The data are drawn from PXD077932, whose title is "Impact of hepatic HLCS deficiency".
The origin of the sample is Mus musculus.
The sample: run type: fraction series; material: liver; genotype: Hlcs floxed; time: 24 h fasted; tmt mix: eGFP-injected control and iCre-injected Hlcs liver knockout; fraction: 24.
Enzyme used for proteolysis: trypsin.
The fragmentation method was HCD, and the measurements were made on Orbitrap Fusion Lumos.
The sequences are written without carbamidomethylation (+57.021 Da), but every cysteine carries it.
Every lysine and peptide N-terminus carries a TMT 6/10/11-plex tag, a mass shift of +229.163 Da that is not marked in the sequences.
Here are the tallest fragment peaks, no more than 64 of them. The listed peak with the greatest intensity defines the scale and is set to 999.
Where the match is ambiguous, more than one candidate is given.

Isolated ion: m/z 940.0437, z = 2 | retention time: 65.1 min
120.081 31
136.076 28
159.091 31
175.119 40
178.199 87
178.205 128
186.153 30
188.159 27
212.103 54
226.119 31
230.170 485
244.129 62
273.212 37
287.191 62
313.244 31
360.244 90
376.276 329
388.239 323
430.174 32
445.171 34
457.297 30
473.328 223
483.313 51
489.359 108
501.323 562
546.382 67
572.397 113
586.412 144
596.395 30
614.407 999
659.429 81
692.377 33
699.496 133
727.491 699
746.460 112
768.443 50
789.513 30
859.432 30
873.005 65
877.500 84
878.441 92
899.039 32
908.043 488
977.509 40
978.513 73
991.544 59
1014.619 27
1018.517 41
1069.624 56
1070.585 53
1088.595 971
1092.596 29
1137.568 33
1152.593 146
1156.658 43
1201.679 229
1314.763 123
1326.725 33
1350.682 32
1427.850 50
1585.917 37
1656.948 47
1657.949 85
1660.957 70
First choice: GTILLPNMSSM[Oxidation]LK - leaning; or GTILIPNMSSM[Oxidation]LK - doubtful
The I/L forms fit the peaks equally well.
Ion assignments (first sequence):
* 376.276 = y1
* 489.359 = y2
* 1152.593 = y8
* 287.191 = b1
* 388.239 = b2
* 501.323 = b3
* 614.407 = b4
* 727.491 = b5
* 1069.624 = b8
* 1156.658 = b9
* 572.397 = y3-64
* 659.429 = y4-64
* 746.460 = y5-64
* 877.500 = y6-64
* 991.544 = y7-64
* 1088.595 = y8-64
* 1201.679 = y9-64
* 1314.763 = y10-64
* 1427.850 = y11-64
* 483.313 = b3-18
* 596.395 = b4-18
* 1326.725 = b11-64
* 360.244 = a2
* 473.328 = a3
* 586.412 = a4
* 699.496 = a5
* 908.043 = parent-64^2+
* 212.103 = internal PN
* 430.174 = internal PNMS
* 230.170 = intact tag